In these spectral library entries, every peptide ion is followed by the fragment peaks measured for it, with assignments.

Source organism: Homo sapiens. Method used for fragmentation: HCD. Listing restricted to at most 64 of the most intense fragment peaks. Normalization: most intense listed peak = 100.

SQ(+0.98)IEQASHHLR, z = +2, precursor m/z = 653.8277
217.081 100 "b2"
355.069 85
848.445 79 "y7"
545.789 76 "y9++"
863.959 68
720.389 65 "y6"
977.488 64 "y8"
863.452 59
649.348 58 "y5"
313.022 49
425.259 48 "y3"
284.008 47
361.025 47
645.320 44 "precursor-NH3++"
330.166 32 "b3"
288.202 23 "y2"
360.028 23
175.118 23 "y1"
489.245 23 "y8++"
359.029 22
496.985 20
356.066 19
299.059 18
239.094 17
189.086 17 "a2"
562.314 17 "y4"
1056.495 16
274.091 14
626.285 14
757.888 13
771.369 13
932.278 12
479.969 11
129.102 11
471.724 11
416.222 11
350.236 10
480.246 10 "y8-H2O++"
431.085 10
167.055 10
545.373 10
136.075 10
494.173 10
424.221 9
257.000 9
258.107 9 "EQ internal"
362.733 9
243.132 9 "Q(+0.98)I internal"
126.055 9
226.153 8
256.006 8
149.043 8
179.032 7
110.071 7 "imm. H"
160.240 6
143.948 6
143.316 6
120.852 6
138.691 6
Est. probability: 0.99

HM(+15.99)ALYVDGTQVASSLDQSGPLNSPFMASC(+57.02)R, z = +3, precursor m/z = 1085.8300
138.055 100
204.087 79
168.065 53
274.091 46
868.378 45 "y7"
422.181 44 "y3"
493.217 36 "y4"
955.412 36 "y8"
366.139 30
186.075 27
126.055 26
616.292 26 "b11++"
884.373 26
1069.455 26 "y9"
1336.610 24 "y12"
1231.590 20 "b11"
1279.590 19 "y11"
971.409 18
292.102 17
335.149 17 "y2"
1423.640 16 "y13"
110.071 14 "imm. H"
557.753 13 "b10-H2O++"
731.351 13 "b6"
1286.615 13
1116.503 12
648.297 12
1132.501 12 "b10"
469.228 12 "b4"
846.382 12 "b7"
175.118 12 "y1"
155.081 12 "GP internal"
121.028 11
624.258 11 "y5"
820.380 11
715.359 10
1352.613 10
632.283 10 "b5"
1215.594 10
493.726 10 "b9-H2O++"
608.293 10
1232.574 9
269.106 9
1295.584 9
183.149 9 "PL-CO internal"
144.065 9
167.033 9
1070.476 9
907.408 8
640.292 8 "y11++"
197.044 8
1439.629 8
1021.454 8
1302.605 8 "b12"
1004.444 7 "b9"
136.075 7 "imm. Y"
325.185 7 "PLN internal"
1288.607 7
676.803 7
1710.335 7
211.144 6 "PL internal"
1076.962 6
453.226 6
1666.735 6 "y15"
Est. probability: 0.99

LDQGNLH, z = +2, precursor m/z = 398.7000
551.257 100 "y5-NH3"
156.077 95 "y1"
683.312 90 "y6"
305.991 65
201.123 47 "a2"
440.225 46 "y4"
110.072 41 "imm. H"
183.113 40
229.118 32 "b2"
550.271 29
269.160 29 "y2"
666.286 26 "y6-NH3"
120.081 21
528.240 19 "b5"
289.162 18
295.012 17
275.639 17
395.204 15
223.023 15
283.103 15
648.271 14
568.284 14 "y5"
413.213 14 "QGNL internal"
404.192 14
665.300 14 "y6-H2O"
244.092 8 "DQ internal"
267.619 8
237.990 7
281.980 7
415.158 7 "DQGN internal"
199.072 7
383.203 6 "y3"
136.075 5
300.128 5 "QGN internal"
422.212 5 "y4-H2O"
511.215 5 "b5-NH3"
175.119 5
709.460 5
342.157 5 "y6++"
417.219 4
506.243 4
642.402 4
157.134 4
282.117 4
534.241 4
531.891 4
129.102 4
405.189 4
306.132 4
355.604 3
129.065 3
169.095 3
131.295 3
116.070 2
120.088 2
Est. probability: 0.99

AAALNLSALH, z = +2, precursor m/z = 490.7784
214.118 100 "b3"
143.081 85 "b2"
654.356 79 "y6"
156.076 71 "y1"
427.229 46 "y4"
115.087 45 "a2"
540.313 34 "y5"
838.473 32 "y8"
157.133 31 "AL-CO internal"
269.160 30 "y2"
767.442 29 "y7"
169.097 25
228.134 24 "LN internal"
499.288 21
120.081 20
368.192 20
110.071 19 "imm. H"
629.358 19
129.102 16
340.197 15 "y3"
185.128 13 "AL internal"
299.170 13 "ALN internal"
155.092 13
299.208 12 "a4"
636.342 12 "y6-H2O"
424.218 12 "b5-NH3"
637.336 11 "y6-NH3"
386.201 11 "NLSA internal"
678.889 7
200.140 7 "LN-CO internal"
482.261 6 "precursor-NH3++"
706.383 6
136.075 6
175.119 5
256.165 5 "AAL internal"
621.293 5
185.165 5
653.369 5
396.222 5
426.247 5
522.301 5 "y5-H2O"
405.934 4
665.322 4
254.149 4
199.180 4
327.202 4 "b4"
779.406 4
325.188 4
620.787 4
322.188 4 "y3-H2O"
563.787 4
420.995 4
353.179 4
578.311 4
351.201 4
1014.082 4
766.458 3
570.323 3
211.145 3
144.063 3
297.157 3
240.134 3
311.633 3
147.112 3
Est. probability: 0.99

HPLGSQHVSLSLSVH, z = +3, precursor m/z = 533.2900
110.072 100 "imm. H"
156.077 63 "y1"
379.192 34 "b7++"
620.320 31 "b6"
742.412 29 "y7"
235.120 29 "b2"
602.308 19 "b6-H2O"
255.146 15 "y2"
428.727 12 "b8++"
542.298 12 "y5"
730.896 11 "y14++"
129.103 11
841.481 10 "y8"
365.194 10 "QHV internal"
370.186 9 "b7-H2O++"
120.081 9
330.192 9 "b3-H2O"
433.221 9
472.244 9 "b9++"
239.096 9
342.178 8 "y3"
463.237 8 "b9-H2O++"
201.124 8 "SL internal"
757.378 8 "b7"
228.135 7 "y4++"
663.857 7 "b13-H2O++ M+1"
655.370 7
175.120 7
682.370 7 "y13++"
663.354 7 "b13-H2O++"
739.368 7 "b7-H2O"
554.292 6
654.352 6
563.295 6 "b11-H2O++"
136.076 6
183.150 6 "PL-CO internal"
438.238 5
527.618 3 "precursor-NH3+++"
489.774 3 "y9++"
572.299 3 "b11++"
288.155 3 "SLS internal"
159.113 3
454.228 3
356.189 3
719.385 3
551.322 3
594.818 3
519.780 3 "b10-H2O++"
1206.675 3
625.832 3 "y12++"
215.141 3
527.286 3 "precursor-H2O+++"
873.437 2
592.320 2 "a6"
233.166 2
547.285 2
724.409 2 "y7-H2O"
706.387 2
660.359 2
837.408 2
141.102 2
211.145 2 "PL internal"
691.378 2
419.720 2 "b8-H2O++"
Est. probability: 0.99